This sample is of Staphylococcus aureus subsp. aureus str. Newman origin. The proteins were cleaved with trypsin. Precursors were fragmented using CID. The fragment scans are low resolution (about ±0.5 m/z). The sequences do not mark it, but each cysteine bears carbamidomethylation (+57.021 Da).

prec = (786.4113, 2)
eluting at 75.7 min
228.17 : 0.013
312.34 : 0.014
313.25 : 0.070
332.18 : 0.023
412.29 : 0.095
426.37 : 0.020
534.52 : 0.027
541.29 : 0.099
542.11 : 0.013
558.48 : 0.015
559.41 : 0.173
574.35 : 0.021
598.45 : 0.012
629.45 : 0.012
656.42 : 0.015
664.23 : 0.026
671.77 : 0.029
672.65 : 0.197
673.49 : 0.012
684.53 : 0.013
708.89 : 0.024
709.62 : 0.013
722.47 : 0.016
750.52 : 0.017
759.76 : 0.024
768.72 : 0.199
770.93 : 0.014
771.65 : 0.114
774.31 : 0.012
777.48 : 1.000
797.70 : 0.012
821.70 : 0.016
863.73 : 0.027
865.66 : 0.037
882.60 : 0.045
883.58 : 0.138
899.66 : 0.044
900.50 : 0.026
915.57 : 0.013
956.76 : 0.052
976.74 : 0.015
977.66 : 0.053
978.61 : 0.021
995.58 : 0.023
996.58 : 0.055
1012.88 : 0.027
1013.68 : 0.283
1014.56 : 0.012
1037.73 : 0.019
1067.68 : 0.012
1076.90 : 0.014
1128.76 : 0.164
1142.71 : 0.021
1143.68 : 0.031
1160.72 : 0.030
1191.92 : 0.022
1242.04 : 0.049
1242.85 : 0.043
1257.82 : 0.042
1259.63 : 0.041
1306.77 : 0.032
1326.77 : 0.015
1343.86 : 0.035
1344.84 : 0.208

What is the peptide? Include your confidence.
QVSEDGGQVLFVGTK[Label:13C(6)15N(2)]
Confidence in the match: near certain

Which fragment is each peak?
{"313.25": "y3", "412.29": "y4", "426.37": "b4-H2O", "541.29": "b5-H2O", "542.11": "b5-H2O M+1", "559.41": "b5 or y5", "672.65": "y6", "771.65": "y7", "777.48": "parent-H2O 2+", "883.58": "b9-NH3", "899.66": "y8", "900.50": "b9", "956.76": "y9", "995.58": "b10-H2O", "996.58": "b10-NH3", "1013.68": "y10", "1014.56": "y10 M+1", "1128.76": "y11", "1142.71": "b11-H2O", "1143.68": "b11-NH3", "1160.72": "b11", "1257.82": "y12", "1259.63": "b12", "1344.84": "y13"}